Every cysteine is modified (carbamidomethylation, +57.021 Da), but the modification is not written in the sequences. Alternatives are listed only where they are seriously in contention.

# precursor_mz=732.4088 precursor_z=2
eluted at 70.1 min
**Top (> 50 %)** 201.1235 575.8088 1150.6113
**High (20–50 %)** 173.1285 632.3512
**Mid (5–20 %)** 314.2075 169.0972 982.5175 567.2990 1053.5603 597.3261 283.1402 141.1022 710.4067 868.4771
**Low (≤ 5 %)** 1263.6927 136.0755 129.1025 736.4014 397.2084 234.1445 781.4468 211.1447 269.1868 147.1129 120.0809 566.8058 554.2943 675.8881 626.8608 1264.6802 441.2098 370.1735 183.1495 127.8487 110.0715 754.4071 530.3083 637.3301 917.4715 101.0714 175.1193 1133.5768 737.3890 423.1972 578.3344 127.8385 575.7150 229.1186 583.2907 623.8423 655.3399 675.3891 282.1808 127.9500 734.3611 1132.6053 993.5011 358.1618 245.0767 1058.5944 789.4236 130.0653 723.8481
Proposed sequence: TVIPANSAITVYSK
Match confidence: 99%
Runners-up: n/a
Mods: none
Molecular formula: C66H110N16O21
Calculated mass: 1462.8031 Da
Matched intensity: 88%
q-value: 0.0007
Species: Pristionchus pacificus
Order not fixed by the main ion series: T1-V2, T10-V11
What each peak is:
129.1025	y1-18
136.0755	immonium Y
141.1022	internal PA-28
147.1129	y1
169.0972	internal PA
173.1285	a2
183.1495	internal IP-28
201.1235	b2
211.1447	internal IP
234.1445	y2
282.1808	internal IPA
283.1402	internal PAN
314.2075	b3
370.1735	internal PANS
397.2084	y3
441.2098	internal PANSA
554.2943	internal PANSAI
566.8058	y11-18^2+
567.2990	y11-17^2+
575.8088	y11^2+
578.3344	b6-18
597.3261	y5
623.8423	y12-17^2+
632.3512	y12^2+
710.4067	y6
736.4014	b8-18
737.3890	b8-17
754.4071	b8
781.4468	y7
868.4771	y8
982.5175	y9
1053.5603	y10
1132.6053	y11-18
1133.5768	y11-17
1150.6113	y11
1263.6927	y12

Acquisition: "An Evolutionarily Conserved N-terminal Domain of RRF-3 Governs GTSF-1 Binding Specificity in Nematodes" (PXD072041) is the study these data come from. Organisms in this study: Caenorhabditis briggsae and Pristionchus pacificus. The sample: material: whole animals (gravid adults); genotype: wild type; treatment: IgG control (rabbit IgG); time: adult; extract: immunoprecipitation. Protease for the digest: trypsin. Instrument = Q Exactive Plus; fragmentation = HCD.